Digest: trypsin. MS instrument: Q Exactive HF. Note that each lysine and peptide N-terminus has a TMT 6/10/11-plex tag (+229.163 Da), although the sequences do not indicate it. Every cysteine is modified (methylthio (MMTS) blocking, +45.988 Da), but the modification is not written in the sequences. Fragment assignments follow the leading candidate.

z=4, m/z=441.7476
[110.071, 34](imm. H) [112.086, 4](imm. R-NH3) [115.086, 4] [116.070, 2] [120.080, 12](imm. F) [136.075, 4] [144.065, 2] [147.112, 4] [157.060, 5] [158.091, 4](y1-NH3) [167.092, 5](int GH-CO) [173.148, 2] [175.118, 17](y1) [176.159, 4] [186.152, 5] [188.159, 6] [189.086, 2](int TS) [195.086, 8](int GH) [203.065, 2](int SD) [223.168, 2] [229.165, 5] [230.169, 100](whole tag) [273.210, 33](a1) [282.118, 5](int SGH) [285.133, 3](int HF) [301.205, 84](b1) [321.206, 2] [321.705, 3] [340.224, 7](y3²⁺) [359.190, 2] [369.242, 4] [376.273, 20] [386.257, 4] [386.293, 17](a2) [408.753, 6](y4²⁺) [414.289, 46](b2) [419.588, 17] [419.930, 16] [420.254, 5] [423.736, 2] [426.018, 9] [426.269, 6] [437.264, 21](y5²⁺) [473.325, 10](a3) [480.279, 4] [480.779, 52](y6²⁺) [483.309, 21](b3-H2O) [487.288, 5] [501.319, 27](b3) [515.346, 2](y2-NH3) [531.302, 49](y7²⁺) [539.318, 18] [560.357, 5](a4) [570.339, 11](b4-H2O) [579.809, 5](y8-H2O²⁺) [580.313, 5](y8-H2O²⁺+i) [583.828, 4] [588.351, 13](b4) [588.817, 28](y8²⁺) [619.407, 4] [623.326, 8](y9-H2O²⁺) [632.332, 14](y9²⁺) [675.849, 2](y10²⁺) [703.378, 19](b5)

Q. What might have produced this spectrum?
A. ALSSDTSGHFKR
Certainty: secure